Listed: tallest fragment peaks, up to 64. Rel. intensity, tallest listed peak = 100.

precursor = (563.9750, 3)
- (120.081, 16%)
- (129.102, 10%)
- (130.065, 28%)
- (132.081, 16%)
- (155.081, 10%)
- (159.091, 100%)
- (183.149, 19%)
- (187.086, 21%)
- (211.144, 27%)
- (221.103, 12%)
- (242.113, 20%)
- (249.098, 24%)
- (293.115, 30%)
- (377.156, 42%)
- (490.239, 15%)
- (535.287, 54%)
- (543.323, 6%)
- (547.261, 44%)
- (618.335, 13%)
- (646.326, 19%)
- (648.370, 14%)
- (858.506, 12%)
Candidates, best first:
* (-17.03)-QHQLGVWPLLPGSFK | 99%
Calculated monoisotopic mass: 1688.9039 Da; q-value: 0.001; Neutral mass: 1688.903 Da
Interpreted peaks: y5 535.287; y6 648.370; y8 858.506; b2 249.098; b3 377.156; b4 490.239; b5 547.261; b6 646.326; y1-H2O 129.102; b11-NH3++ 618.335; a2 221.103; internal PG 155.081; internal PL-CO 183.149; internal PL 211.144; internal PGS 242.113; F immonium 120.081; W immonium 159.091

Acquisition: The origin of the sample is Mus musculus. Sample details: strain: CD1; material: plasma; extract: heparin-bound fraction; health: normal pancreas. Digested with trypsin. MS used: Q Exactive.